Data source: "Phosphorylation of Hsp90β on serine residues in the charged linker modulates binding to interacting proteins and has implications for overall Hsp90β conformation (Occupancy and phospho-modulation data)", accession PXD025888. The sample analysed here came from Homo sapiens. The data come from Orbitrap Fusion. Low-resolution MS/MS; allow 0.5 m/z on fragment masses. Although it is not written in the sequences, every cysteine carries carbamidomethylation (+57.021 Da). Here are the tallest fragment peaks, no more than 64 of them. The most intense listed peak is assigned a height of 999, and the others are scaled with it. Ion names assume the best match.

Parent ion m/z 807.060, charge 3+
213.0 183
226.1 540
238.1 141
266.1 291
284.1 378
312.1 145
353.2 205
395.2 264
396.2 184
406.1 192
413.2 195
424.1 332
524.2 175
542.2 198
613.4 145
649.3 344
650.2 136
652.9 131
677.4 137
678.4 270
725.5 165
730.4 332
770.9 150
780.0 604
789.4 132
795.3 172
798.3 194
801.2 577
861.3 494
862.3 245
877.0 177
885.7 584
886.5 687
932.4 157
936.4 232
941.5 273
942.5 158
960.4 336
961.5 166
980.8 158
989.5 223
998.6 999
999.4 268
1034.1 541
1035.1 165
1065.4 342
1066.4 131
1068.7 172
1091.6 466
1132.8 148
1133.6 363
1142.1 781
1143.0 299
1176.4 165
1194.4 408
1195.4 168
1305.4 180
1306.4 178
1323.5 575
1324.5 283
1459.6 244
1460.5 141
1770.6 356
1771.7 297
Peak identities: 213.0 b4++, 238.1 b2, 266.1 y2-H2O, 284.1 y2, 353.2 b3, 406.1 b4-H2O, 413.2 y3, 424.1 b4, 524.2 y4-H2O or y8-H2O++, 542.2 y4, 613.4 b11++, 649.3 b6, 650.2 b6 isotope, 678.4 y5, 730.4 y11++, 770.9 y12-H2O++, 780.0 y12++, 789.4 y6-H2O, 798.3 b14-NH3++ or b14-H2O++, 801.2 precursor-H2O+++, 861.3 b8, 862.3 b8 isotope, 877.0 y14-H2O++, 885.7 y14++, 932.4 a9, 936.4 y7, 960.4 b9, 961.5 b9 isotope, 989.5 y16-H2O++, 998.6 y16++, 1034.1 y17++, 1065.4 y8, 1066.4 y8 isotope, 1068.7 b18++, 1091.6 y18++, 1132.8 b19++ or y19-H2O++, 1142.1 y19++, 1176.4 y9-H2O, 1194.4 y9, 1195.4 y9 isotope, 1323.5 y10, 1324.5 y10 isotope, 1459.6 y11, 1460.5 y11 isotope, 1770.6 y14, 1771.7 y14 isotope
First choice: K(+8.01)TDAPQPDVK(+8.01)EEEEEK(+8.01)EEEK(+8.01), probability 99%
Matched intensity: 76%
Protein match: Calnexin (CANX, P27824)
Position in protein: 516-535
Protein's organism: Homo sapiens
Neutral mass: 2418.158 Da
Residues the ladder does not order: P5-Q6, P7-D8, E19-K20